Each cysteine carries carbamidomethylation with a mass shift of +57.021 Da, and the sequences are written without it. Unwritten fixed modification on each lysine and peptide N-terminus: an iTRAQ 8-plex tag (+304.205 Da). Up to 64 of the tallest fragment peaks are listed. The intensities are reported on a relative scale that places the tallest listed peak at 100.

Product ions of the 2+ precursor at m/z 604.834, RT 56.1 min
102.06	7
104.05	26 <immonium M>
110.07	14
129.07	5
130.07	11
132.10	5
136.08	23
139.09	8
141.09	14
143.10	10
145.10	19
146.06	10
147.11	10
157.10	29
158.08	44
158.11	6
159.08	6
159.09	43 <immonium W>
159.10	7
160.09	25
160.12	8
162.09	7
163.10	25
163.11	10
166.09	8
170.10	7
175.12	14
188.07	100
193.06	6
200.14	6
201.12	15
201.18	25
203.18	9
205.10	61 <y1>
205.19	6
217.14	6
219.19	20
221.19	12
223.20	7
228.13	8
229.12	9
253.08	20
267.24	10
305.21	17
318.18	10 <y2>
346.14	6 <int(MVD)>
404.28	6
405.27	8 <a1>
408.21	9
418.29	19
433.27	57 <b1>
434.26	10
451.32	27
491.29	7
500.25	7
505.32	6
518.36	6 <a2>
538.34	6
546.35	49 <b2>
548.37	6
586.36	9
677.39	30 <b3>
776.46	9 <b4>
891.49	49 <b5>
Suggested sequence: QIMVDLW (0.98)
Elemental formula: C49[13C]7H89N12[15N]O14S
Calculated mass: 1207.6578 Da
Protein: JHE-like carboxylesterase 1 (C7M84_007118, A0A3R7QQ39)
Position in protein: 366-372
Species: Penaeus vannamei

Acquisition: Sample from Penaeus vannamei. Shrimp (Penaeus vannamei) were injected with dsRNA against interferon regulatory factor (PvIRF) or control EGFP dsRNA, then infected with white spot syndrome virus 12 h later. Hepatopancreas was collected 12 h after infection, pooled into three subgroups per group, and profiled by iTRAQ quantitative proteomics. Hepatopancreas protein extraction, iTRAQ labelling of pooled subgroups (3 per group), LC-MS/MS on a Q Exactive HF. Recorded for this sample: material: hepatopancreas; treatment: white spot syndrome virus infection; time: 12 h post infection. enzyme=trypsin. The mass spectrometer used for acquisition was Q Exactive HF.